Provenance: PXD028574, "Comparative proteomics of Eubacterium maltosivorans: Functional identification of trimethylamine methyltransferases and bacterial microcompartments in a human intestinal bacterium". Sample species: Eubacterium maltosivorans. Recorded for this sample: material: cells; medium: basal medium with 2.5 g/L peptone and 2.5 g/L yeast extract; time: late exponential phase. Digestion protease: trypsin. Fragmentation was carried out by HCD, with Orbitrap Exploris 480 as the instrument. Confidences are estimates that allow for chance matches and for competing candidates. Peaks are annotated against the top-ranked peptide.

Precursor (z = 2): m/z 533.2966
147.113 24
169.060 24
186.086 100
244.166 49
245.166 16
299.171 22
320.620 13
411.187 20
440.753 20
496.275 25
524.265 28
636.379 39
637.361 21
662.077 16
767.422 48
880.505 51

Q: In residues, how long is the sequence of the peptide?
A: It has 10 residues.

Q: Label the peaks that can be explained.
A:
- 147.113: y_1
- 169.060: b_2-NH3
- 186.086: b_2
- 244.166: y_2
- 299.171: b_3
- 440.753: y_8++
- 496.275: y_9-NH3++
- 636.379: y_6
- 767.422: y_7
- 880.505: y_8

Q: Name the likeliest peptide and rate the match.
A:
1) GQLMAHALPK | 0.99

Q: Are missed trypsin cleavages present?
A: Count: 0.